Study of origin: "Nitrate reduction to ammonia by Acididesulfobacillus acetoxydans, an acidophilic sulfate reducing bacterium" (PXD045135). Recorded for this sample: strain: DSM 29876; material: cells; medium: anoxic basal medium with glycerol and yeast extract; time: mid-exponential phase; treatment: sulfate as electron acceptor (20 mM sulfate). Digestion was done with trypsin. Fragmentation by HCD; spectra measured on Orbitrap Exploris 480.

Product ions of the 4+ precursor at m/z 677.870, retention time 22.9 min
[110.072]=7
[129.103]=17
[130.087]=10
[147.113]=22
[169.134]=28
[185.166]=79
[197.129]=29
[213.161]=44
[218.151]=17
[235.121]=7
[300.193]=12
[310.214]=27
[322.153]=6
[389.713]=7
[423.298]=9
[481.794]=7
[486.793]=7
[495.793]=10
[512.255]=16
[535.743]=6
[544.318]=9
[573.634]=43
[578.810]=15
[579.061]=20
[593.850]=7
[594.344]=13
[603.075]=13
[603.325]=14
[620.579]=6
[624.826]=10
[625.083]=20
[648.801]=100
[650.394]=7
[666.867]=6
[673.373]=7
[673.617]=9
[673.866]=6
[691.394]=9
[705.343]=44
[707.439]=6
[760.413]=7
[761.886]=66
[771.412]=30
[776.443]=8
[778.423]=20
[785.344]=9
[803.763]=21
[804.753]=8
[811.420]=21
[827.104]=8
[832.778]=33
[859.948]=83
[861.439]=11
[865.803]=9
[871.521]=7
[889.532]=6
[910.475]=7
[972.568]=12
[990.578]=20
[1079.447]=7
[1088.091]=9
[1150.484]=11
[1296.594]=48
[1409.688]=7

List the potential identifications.
LVSPHGGKLTPVLLPESERADYMAK 99%

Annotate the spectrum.
imm. H (110.072), y1-H2O+ (129.103), y1-NH3+ (130.087), y1+ (147.113), int. PV-CO (169.134), a2+ (185.166), int. PV (197.129), b2+ (213.161), y2+ (218.151), int. PH (235.121), b3+ (300.193), int. PVL (310.214), int. SPH (322.153), int. PVLL (423.298), b10++ (495.793), y4+ (512.255), b11++ (544.318), y15+++ (573.634), b12++ (593.850), y22++++ (603.075), y22++++ iso1 (603.325), y11++ (648.801), b13++ (650.394), precursor-H2O++++ (673.373), precursor-NH3++++ (673.617), precursor-NH3++++ iso1 (673.866), y12++ (705.343), y13++ (761.886), y21+++ (771.412), b8+ (776.443), y22+++ (803.763), y14++ (811.420), y23+++ (832.778), y15++ (859.948), y24+++ (865.803), b9-H2O+ (871.521), b9+ (889.532), y16++ (910.475), b10-H2O+ (972.568), b10+ (990.578), y20++ (1088.091), y11+ (1296.594), y12+ (1409.688)